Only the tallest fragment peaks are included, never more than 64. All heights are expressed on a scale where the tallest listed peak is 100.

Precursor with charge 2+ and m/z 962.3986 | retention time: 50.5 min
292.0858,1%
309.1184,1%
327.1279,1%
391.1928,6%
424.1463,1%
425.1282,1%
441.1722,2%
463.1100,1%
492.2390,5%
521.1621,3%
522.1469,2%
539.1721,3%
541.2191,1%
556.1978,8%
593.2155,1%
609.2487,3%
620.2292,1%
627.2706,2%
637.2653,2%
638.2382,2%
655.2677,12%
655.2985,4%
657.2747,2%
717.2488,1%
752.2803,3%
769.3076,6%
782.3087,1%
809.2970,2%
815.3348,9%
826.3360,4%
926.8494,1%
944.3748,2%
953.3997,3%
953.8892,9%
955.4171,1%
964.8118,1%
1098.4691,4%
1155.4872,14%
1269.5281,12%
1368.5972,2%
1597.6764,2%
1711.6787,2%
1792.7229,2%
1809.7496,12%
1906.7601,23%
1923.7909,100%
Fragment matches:
y3: 391.19
y4: 492.24
y5: 655.30
y6: 815.33
y8: 1098.47
y9: 1155.49
y10: 1269.53
y11: 1368.60
y13: 1597.68
y15: 1809.75
b3: 327.13
b4: 441.17
b5: 556.20
b6: 655.27
b7: 769.31
b8: 826.34
y8-NH3++: 541.22
y15-NH3: 1792.72
b3-H2O: 309.12
b4-NH3: 424.15
b5-NH3: 539.17
b6-NH3: 638.24
b7-NH3: 752.28
b8-NH3: 809.30
a6: 627.27
prec-H2O++: 953.40
prec-NH3++: 953.89
prec: 1923.79
Interpretation: NPDNDVNGPWC(cam)YTTDR
ID confidence: 0.99
Not ruled out: none
PTMs: carbamidomethylation on C11 | Formula: C80H114N24O30S | Error: -1.4 ppm | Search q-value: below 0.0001

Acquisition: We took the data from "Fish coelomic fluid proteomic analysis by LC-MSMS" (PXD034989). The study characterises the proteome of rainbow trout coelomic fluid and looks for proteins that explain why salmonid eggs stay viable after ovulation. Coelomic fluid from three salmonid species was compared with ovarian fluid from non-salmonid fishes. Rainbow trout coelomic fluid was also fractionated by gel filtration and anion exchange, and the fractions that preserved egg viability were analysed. Peptides were generated by digestion with trypsin. These spectra were measured on timsTOF Pro.